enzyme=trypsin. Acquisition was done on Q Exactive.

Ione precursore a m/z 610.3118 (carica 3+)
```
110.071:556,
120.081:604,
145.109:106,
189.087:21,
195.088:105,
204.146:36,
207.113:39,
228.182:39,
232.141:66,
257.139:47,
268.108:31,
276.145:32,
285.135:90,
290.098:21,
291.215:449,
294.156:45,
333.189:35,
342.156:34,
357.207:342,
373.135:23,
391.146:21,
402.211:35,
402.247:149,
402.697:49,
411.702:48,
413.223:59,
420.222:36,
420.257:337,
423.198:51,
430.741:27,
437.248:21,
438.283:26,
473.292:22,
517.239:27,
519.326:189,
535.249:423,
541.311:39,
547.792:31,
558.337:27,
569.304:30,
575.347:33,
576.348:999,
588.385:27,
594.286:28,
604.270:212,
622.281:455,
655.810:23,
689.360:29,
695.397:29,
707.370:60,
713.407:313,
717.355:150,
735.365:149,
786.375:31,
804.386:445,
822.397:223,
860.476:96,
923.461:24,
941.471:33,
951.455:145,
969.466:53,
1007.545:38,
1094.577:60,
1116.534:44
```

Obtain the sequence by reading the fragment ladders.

Precursor record: m/z 610.3118 | charge 3+ | neutral mass 1827.914 Da.

y ladder as read from the C-terminus, with water plus a proton (19.018) as the base:
y1 291.215: +272.197 = K(+144.10)
y2 420.257: +129.042 = E
y3 519.326: +99.069 = V
y4 576.348: +57.022 = G
y5 713.407: +137.059 = H
y6 860.476: +147.069 = F
y7 1007.545: +147.069 = F
y8 1094.577: +87.032 = S
Remainder from the last y ion to MH+: 734.34 = a stretch of undetermined residues

b ions read from the N-terminal end; the starting point is a proton (1.007):
b1 232.141: +231.134 = S with the terminal +144.10
b2 333.189: +101.048 = T
b3 420.222: +87.033 = S
b4 535.249: +115.027 = D
b5 622.281: +87.032 = S
b6 735.365: +113.084 = L/I
b7 822.397: +87.032 = S
b8 969.466: +147.069 = F
b9 1116.534: +147.068 = F

The peptide comes out as (+144.10)-STSDSISFFHGVEK(+144.10), calculated mass 1827.925 Da. The mass differences alone cannot distinguish L from I.

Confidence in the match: very high
Ion assignments:
110.07  immonium H
120.08  immonium F
145.11  tag ion
189.09  int TS
195.09  int HG
204.15  a1+
232.14  b1+
257.14  int FH-CO
285.14  int FH
290.10  int SDS
291.22  y1+
294.16  int HGV
333.19  b2+
342.16  int FHG
357.21  y5++
391.15  int TSDS
402.21  b3-H2O+
402.25  y2-H2O+
420.22  b3+
420.26  y2+
423.20  int HGVE
430.74  y6++
517.24  b4-H2O+
519.33  y3+
535.25  b4+
547.79  y8++
558.34  y4-H2O+
576.35  y4+
594.29  a5+
604.27  b5-H2O+
622.28  b5+
655.81  b11++
695.40  y5-H2O+
707.37  a6+
713.41  y5+
717.36  b6-H2O+
735.37  b6+
804.39  b7-H2O+
822.40  b7+
860.48  y6+
941.47  a8+
951.46  b8-H2O+
969.47  b8+
1007.55  y7+
1094.58  y8+
1116.53  b9+